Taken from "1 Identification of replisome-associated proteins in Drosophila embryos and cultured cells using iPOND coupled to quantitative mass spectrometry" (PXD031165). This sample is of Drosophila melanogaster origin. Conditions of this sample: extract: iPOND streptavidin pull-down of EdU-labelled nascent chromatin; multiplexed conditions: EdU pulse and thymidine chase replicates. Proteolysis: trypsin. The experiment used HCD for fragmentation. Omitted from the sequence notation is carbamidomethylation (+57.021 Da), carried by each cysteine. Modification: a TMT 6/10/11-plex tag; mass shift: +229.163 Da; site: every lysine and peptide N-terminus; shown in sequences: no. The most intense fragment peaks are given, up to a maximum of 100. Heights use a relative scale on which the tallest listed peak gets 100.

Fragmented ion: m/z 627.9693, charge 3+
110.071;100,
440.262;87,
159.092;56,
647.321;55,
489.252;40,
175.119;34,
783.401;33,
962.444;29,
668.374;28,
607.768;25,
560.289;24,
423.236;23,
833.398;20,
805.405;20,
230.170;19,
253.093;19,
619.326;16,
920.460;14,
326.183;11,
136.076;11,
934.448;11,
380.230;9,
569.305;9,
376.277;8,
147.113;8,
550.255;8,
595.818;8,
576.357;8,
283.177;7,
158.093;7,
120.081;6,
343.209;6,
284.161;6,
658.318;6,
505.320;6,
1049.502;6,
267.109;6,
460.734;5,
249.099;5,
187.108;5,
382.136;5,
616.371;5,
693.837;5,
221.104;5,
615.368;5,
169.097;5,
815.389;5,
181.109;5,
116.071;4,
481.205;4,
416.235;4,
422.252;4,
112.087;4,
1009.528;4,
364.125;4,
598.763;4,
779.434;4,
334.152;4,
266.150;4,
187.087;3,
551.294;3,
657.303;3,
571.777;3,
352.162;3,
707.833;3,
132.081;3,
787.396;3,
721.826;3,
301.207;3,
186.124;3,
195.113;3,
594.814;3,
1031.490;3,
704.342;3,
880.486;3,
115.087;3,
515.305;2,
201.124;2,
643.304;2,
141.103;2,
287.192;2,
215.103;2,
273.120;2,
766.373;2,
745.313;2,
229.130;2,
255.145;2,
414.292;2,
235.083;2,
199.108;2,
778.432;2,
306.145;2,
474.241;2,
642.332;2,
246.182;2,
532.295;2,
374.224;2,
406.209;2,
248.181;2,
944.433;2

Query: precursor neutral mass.
Multiplying (m/z − 1.00728) by 3 gives a neutral mass of 1880.886 Da.

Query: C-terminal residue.
Arginine (R).

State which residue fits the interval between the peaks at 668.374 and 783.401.
A residue mass of 115.027, that of aspartate (D), matches the observed gap of 115.027.

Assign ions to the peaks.
110.071 is imm H, 440.262 is y4, 159.092 is imm W, 647.321 is b5, 489.252 is b3, 175.119 is y1, 783.401 is y7, 962.444 is b7, 668.374 is y6, 607.768 is b9^2+, 560.289 is b4, 423.236 is y4-NH3, 833.398 is b6, 805.405 is a6, 230.170 is tag ion, 253.093 is int. HD, 619.326 is a5, 920.460 is y8, 326.183 is y3-NH3, 934.448 is a7, 569.305 is y5, 550.255 is b8^2+, 158.093 is y1-NH3, 343.209 is y3, 1049.502 is y9, 267.109 is int. EH, 460.734 is y8^2+, 249.099 is int. EH-H2O, 187.108 is int. DV-CO, 382.136 is int. EHD, 169.097 is int. PA, 815.389 is b6-H2O, 481.205 is int. EHDV, 422.252 is y4-H2O, 112.087 is imm R-NH3, 364.125 is int. EHD-H2O, 598.763 is b9-H2O^2+, 266.150 is int. PPA, 551.294 is y5-H2O, 657.303 is b10^2+, 352.162 is int. HDV, 721.826 is b11^2+, 195.113 is int. PP, 1031.490 is y9-H2O, 141.103 is int. PA-CO, 287.192 is b1, 215.103 is int. DV, 766.373 is y7-NH3, 229.130 is y2-NH3, 532.295 is a4, 374.224 is b2, 944.433 is b7-H2O

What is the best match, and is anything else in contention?
* GSDASWEHDVEPPAR, probability 99%

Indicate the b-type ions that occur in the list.
b1, b2, b3, b4, b5, b6, b7, b8, b9, b10 and b11.

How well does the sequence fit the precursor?
The m/z should be 627.9691 in theory, so the error is +0.3 ppm.

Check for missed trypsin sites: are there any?
Missed sites: 0.